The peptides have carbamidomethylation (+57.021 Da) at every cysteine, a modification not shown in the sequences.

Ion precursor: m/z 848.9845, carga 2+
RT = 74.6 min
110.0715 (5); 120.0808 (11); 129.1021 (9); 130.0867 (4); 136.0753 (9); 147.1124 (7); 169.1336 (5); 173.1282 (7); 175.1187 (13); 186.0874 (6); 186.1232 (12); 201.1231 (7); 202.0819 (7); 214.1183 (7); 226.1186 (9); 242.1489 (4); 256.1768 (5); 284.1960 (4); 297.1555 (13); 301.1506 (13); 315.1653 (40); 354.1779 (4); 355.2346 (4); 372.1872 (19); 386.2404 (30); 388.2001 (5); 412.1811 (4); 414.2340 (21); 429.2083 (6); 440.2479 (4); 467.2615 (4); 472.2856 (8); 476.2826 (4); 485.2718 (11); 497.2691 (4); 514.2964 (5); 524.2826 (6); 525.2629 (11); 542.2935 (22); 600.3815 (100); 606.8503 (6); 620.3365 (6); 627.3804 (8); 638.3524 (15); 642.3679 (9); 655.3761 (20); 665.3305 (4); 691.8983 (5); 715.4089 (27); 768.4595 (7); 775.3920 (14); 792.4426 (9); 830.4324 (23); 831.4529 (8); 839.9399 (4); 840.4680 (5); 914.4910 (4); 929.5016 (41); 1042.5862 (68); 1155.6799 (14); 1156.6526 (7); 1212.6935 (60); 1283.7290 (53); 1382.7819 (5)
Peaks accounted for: {"y1 +K": 147.11, "y5": 600.38, "y6 +D": 715.41, "y7 +D": 830.43, "y8 +V": 929.50, "y9 +I": 1042.59, "y10 +I": 1155.68, "y11 +G": 1212.69, "y11++": 606.85, "y12 +A": 1283.73, "y12++": 642.37, "y13++ +V": 691.90, "y15++ +SN": 792.44, "b2 +IS": 201.12, "b3 +N": 315.17, "b4 +V": 414.23, "b5 +A": 485.27, "b6 +G": 542.29, "b7 +I": 655.38, "b8 +I": 768.46, "y1-H2O": 129.10, "y1-NH3": 130.09, "b3-H2O": 297.16, "b5-H2O": 467.26, "b6-H2O": 524.28, "b6-NH3": 525.26, "b7-NH3": 638.35, "a2": 173.13, "a4": 386.24, "a6": 514.30, "a7": 627.38, "prec-NH3++": 840.47, "int. NV-CO": 186.12, "int. SN": 202.08, "int. NV": 214.12, "int. AGI": 242.15, "int. GII": 284.20, "int. SNV": 301.15, "int. AGII": 355.23, "int. SNVA": 372.19}
Candidate: ISNVAGIIVDDPSLRK - 99%
Modifications: none
Molecular formula: C74H129N21O24
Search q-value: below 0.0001
Protein's organism: Marchantia polymorpha
Observed mass: 1695.954 Da

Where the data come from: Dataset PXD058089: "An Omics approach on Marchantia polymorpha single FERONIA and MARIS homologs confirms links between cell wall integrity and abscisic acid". The analysed material came from Marchantia polymorpha. Recorded for this sample: run type: fraction series; material: thallus with rhizoids; pooled conditions: Tak-1, Tak-2, Mpfer-1, Mpmri-1; extract: strong cation exchange fractionation; fraction: SCX fraction 8. Enzyme used for proteolysis: trypsin. Data were collected with HCD fragmentation on Q Exactive Plus.